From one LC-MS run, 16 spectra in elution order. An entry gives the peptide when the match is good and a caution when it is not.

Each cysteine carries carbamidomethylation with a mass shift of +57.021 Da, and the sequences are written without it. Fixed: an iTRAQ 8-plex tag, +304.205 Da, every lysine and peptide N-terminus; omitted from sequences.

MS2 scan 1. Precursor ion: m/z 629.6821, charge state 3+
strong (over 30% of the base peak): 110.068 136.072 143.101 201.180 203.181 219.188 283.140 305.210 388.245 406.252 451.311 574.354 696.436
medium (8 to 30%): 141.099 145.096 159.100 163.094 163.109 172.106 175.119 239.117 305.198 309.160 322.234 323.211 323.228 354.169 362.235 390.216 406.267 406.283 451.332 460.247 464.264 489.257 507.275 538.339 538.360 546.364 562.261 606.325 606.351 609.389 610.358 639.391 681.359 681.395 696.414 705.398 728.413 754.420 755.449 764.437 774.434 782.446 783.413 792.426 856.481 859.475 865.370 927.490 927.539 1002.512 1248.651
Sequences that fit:
- TFGATHTIN(+0.98)STK (likely, 75%)
Peak labels: 305.210 [cleaved tag]; 406.267 [b1]; 451.311 [y1]; 460.247 [b6^2]; 610.358 [b3]; 639.391 [y3]; 681.395 [b4]; 754.420 [y4]; 764.437 [b5-H2O]; 782.446 [b5]; 1002.512 [b7-H2O]; 1248.651 [b9]

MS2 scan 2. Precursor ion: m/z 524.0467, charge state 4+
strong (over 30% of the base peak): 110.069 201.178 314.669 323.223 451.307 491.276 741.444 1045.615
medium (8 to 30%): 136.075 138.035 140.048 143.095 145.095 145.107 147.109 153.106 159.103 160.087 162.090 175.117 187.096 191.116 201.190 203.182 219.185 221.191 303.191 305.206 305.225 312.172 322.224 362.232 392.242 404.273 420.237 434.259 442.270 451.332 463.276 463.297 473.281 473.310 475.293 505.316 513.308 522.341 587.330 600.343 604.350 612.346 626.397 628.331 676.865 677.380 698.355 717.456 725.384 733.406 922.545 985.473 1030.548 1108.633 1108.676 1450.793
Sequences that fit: unassigned

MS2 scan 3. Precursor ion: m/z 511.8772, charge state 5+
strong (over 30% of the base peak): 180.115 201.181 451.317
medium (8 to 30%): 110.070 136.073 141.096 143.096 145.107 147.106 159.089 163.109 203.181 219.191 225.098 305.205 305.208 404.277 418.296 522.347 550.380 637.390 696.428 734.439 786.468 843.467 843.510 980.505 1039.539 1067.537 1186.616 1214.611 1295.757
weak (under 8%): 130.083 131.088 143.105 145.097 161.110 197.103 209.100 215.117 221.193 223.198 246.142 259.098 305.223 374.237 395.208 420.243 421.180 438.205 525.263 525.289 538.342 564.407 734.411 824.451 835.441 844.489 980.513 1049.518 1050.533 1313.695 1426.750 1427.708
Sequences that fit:
- DREFAGSFVNVSHAPN(+0.98)AK (probable, 90%)
Mods: deamidation on N16
Peak labels: 110.070 [immonium H]; 395.208 [int VSHA]; 420.243 [b1]; 451.317 [y1]; 522.347 [y2]; 525.263 [b7-H2O^2]; 637.390 [y3]; 734.439 [y4]; 835.441 [b4-NH3]; 980.513 [b6]; 1049.518 [b7-H2O]; 1050.533 [b7-NH3]; 1067.537 [b7]; 1186.616 [a8]; 1214.611 [b8]; 1313.695 [b9]; 1427.708 [b10]

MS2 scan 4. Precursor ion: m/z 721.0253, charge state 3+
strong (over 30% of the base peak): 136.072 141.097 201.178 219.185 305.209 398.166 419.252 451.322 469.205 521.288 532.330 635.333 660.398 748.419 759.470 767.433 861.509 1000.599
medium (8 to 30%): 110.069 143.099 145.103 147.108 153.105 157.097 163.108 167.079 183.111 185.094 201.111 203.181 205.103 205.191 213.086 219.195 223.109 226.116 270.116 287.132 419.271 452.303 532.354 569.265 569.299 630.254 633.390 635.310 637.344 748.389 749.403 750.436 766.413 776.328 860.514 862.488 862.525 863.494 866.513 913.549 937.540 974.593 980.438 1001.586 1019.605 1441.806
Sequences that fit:
- NLQVTASYPDGQSYQVS (likely, 65%)
Peak labels: 419.252 [b1]; 532.330 [b2]; 660.398 [b3]; 759.470 [b4]; 860.514 [b5]; 913.549 [b6-H2O]; 980.438 [y9]

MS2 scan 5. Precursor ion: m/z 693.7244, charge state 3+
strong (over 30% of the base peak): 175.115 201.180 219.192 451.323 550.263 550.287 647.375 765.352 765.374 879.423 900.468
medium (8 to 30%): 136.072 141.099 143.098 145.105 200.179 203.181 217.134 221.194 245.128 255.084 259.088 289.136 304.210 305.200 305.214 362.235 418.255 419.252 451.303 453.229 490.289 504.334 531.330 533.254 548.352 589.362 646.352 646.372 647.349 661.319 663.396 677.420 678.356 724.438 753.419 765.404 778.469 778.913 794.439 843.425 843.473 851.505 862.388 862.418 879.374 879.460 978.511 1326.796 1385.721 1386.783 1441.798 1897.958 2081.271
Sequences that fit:
- GQVYVFDSVTPEK via the M+2 peak (likely, 75%)
Peak labels: 305.214 [cleaved tag]; 362.235 [b1]; 451.323 [y1]; 490.289 [b2]; 589.362 [b3]; 677.420 [y3]; 778.469 [y4]; 794.439 [y11^2]; 851.505 [b5]

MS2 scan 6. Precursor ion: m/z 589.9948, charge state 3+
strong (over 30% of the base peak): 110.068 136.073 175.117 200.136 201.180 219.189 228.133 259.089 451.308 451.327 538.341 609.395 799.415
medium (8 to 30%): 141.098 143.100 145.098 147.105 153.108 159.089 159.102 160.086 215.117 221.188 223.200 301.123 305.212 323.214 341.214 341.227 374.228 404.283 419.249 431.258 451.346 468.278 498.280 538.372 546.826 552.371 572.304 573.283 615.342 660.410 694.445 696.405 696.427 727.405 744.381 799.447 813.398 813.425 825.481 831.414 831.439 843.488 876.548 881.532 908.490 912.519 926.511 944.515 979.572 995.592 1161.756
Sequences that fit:
- YFESIDGVTK via the M+1 peak (probable, 85%)
Mods: only the fixed ones
Peak labels: 136.073 [immonium Y]; 305.212 [cleaved tag]; 451.327 [y1]; 468.278 [b1]; 552.371 [y2]; 615.342 [b2]; 744.381 [b3]; 813.398 [b4-H2O]; 831.414 [b4]; 944.515 [b5]

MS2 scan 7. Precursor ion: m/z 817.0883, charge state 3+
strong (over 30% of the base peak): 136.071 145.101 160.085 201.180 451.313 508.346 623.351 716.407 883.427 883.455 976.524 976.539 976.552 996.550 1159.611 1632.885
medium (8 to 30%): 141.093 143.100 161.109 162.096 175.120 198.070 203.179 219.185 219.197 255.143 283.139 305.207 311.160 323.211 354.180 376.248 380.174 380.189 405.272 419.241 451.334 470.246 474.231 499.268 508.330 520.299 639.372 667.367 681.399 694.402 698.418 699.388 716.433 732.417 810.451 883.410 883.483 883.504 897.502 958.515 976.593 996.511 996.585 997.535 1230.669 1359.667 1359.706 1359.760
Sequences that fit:
- GGTFTDIYAEIPGQAN(+0.98)GK via the M+1 peak (probable, 90%)
Mods: deamidation on N16
Peak labels: 283.139 [int PGQ]; 451.313 [y1]; 508.346 [y2]; 520.299 [b3]; 639.372 [a4]; 667.367 [b4]; 694.402 [y4]; 883.455 [b6]; 976.539 [y7]; 996.511 [b7]; 1159.611 [b8]; 1359.667 [b10]

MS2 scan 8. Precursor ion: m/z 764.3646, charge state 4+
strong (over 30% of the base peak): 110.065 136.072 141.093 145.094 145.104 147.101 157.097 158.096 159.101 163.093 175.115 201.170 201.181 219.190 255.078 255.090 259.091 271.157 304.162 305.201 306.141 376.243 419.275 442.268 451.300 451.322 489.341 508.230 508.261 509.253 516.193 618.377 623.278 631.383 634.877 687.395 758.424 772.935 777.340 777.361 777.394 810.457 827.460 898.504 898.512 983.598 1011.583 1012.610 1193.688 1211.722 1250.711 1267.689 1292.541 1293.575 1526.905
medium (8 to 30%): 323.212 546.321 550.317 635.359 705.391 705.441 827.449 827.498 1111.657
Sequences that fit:
- RGPPDAIVTGFEAFPSTDDPGN(+0.98)GFER (probable, 85%)
Mods: deamidation on N22
Peak labels: 304.162 [y2]; 508.261 [y4]; 516.193 [int PSTDD]; 623.278 [y5]; 634.877 [b10^2]; 772.935 [b12^2]; 777.361 [y7]; 810.457 [b5-NH3]; 827.460 [b5]; 898.504 [b6]; 983.598 [a7]; 1011.583 [b7]; 1193.688 [b9-H2O]; 1211.722 [b9]; 1250.711 [b10-H2O]; 1292.541 [y12]

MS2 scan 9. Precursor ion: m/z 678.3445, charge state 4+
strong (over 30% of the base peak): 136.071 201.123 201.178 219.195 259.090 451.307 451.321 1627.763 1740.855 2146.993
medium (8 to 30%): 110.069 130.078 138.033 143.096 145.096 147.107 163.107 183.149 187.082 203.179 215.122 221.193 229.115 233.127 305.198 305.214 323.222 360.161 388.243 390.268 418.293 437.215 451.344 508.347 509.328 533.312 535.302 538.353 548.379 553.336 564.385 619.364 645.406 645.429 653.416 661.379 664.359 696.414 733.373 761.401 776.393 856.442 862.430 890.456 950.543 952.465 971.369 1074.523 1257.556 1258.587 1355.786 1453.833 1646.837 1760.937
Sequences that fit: no reliable match

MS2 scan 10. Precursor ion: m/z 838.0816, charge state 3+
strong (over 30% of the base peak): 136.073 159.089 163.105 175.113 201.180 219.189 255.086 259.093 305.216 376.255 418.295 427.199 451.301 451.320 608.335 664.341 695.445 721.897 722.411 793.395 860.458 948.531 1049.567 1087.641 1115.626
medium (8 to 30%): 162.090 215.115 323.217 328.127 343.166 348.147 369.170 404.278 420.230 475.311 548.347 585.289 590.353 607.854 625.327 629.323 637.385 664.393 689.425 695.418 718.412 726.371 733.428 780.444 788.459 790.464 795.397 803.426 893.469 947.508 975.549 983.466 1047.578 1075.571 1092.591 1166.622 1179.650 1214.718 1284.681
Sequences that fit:
- LMEDVTVNETGASPVFDLNR via the M+1 peak (unlikely, 35%)
- LMEDVTVN(+0.98)ETGASPVFDLNR (unlikely, 25%)
Peak labels (first sequence): 418.295 [b1]; 664.341 [y5]; 793.395 [b4]; 860.458 [y7]; 947.508 [y8]; 1075.571 [y10]; 1092.591 [b7]

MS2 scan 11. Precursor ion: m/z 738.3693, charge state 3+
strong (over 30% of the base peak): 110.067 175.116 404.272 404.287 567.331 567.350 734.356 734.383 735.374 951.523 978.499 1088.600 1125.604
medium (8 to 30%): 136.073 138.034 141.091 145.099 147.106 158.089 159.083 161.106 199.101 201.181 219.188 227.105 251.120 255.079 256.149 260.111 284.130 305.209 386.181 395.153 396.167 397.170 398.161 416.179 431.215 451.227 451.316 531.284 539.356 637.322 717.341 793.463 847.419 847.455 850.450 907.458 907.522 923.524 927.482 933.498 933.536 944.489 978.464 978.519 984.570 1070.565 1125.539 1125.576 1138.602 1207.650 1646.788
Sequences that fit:
- VYPEGTHFMIPWFER (confident, 99%)
Mods: only the fixed ones
Peak labels: 136.073 [immonium Y]; 175.116 [y1]; 404.287 [b1]; 416.179 [int HFM]; 451.227 [y3]; 539.356 [a2]; 567.350 [b2]; 637.322 [y4]; 717.341 [y5-NH3]; 734.356 [y5]; 847.455 [y6]; 850.450 [b5]; 923.524 [a6]; 933.498 [b6-H2O]; 951.523 [b6]; 978.499 [y7]; 1070.565 [b7-H2O]; 1125.539 [y8]; 1646.788 [y13]

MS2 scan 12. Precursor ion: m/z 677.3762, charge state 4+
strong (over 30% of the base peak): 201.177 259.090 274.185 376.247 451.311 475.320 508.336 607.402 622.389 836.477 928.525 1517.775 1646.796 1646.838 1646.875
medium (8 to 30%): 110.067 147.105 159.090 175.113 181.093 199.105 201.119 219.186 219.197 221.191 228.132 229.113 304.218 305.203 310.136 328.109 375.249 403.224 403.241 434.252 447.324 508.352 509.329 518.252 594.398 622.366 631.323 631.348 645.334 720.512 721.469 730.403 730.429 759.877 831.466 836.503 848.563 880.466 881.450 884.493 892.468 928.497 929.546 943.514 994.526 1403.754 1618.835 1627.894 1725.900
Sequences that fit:
- EVLQREDDLN(+0.98)EIVQLVGK (probable, 90%)
Mods: deamidation on N10
Peak labels: 434.252 [b1]; 451.311 [y1]; 508.336 [y2]; 607.402 [y3]; 645.334 [b8^2]; 848.563 [y5]; 880.466 [b12^2]; 1517.775 [b10]; 1646.838 [b11]

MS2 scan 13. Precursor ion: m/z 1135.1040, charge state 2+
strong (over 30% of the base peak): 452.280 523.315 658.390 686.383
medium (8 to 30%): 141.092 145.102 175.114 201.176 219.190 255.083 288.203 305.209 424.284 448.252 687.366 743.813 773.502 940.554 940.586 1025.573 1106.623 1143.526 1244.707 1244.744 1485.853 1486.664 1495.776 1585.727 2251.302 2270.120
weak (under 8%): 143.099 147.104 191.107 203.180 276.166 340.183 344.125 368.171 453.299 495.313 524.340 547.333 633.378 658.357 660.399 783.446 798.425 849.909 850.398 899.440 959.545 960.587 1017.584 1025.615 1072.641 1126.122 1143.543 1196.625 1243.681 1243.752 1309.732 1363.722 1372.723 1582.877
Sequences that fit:
- FAYPLEGNLGEIIVATTR via the M+1 peak (probable, 90%)
Mods: only the fixed ones
Peak labels: 276.166 [y2]; 424.284 [a1]; 448.252 [y4]; 452.280 [b1]; 495.313 [a2]; 523.315 [b2]; 658.390 [a3]; 660.399 [y6]; 686.383 [b3]; 773.502 [y7]; 783.446 [b4]; 959.545 [y9]; 1025.573 [b6]; 1072.641 [y10]; 1126.122 [precursor-NH3^2]; 1196.625 [b8]; 1243.681 [y12]; 1309.732 [b9]; 1372.723 [y13]; 1485.853 [y14]; 1495.776 [b11]; 1582.877 [y15]

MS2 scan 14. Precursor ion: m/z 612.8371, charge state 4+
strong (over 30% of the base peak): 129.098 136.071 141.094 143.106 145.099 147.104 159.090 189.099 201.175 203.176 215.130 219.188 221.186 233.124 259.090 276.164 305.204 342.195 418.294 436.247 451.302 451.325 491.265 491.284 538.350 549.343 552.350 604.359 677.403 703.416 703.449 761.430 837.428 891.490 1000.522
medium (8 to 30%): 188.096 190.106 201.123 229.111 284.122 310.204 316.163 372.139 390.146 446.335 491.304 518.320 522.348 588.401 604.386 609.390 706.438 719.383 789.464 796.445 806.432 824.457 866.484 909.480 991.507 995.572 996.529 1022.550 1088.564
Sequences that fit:
- MLAGFPEGMEIIFPSAK via the M+2 peak (probable, 90%)
Mods: only the fixed ones
Peak labels: 436.247 [b1]; 451.325 [y1]; 522.348 [y2]; 549.343 [b2]; 609.390 [y3]; 677.403 [b4]; 706.438 [y4]; 824.457 [b5]

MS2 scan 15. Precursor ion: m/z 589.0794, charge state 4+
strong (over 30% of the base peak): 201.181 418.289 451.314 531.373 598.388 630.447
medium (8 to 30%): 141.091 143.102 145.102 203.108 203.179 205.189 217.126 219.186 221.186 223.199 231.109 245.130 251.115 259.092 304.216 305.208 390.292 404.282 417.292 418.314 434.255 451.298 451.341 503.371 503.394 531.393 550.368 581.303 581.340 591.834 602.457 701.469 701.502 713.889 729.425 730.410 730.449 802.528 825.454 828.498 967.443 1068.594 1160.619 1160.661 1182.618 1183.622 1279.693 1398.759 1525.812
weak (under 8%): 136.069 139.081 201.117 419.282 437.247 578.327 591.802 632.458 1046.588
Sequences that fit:
- LLVATEDNPFVVMFK with a sodium ion in place of a proton (+21.982 Da) (unlocalised) (probable, 90%)
Peak labels: 245.130 [int PF]; 418.289 [b1]; 451.314 [y1]; 503.394 [a2]; 531.373 [b2]; 598.388 [y2]; 602.457 [a3]; 630.447 [b3]; 729.425 [y3]; 802.528 [b5]; 828.498 [y4]; 1068.594 [b7]; 1182.618 [b8]; 1279.693 [b9]; 1525.812 [b11]

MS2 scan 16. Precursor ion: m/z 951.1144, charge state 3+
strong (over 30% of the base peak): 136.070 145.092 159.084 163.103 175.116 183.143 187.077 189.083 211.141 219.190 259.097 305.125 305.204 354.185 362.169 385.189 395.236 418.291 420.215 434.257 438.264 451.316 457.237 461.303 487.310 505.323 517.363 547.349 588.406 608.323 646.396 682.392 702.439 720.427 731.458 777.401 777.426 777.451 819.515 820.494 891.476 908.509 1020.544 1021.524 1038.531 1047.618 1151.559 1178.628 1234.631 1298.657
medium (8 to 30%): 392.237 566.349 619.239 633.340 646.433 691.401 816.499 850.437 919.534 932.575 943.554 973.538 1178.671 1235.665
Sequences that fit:
- SLSQVLN(+0.98)MMDQFMENPFLSASR via the M+1 peak (likely, 75%)
- SLSQVLN(+0.98)MMDQ(+0.98)FMENPFLSASR (unlikely, 10%)
Peak labels (first sequence): 175.116 [y1]; 392.237 [b1]; 420.215 [y4]; 487.310 [b2-H2O]; 505.323 [b2]; 720.427 [b4]; 777.426 [y7]; 891.476 [y8]; 932.575 [b6]; 1047.618 [b7]; 1151.559 [y10]; 1178.628 [b8]

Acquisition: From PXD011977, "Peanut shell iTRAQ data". Sample from Arachis hypogaea. The sample: run type: fraction series; material: shell; extract: high-pH reversed-phase peptide fraction; itraq channels: mixed treatment conditions. Protease for the digest: trypsin. Instrument | TripleTOF 5600.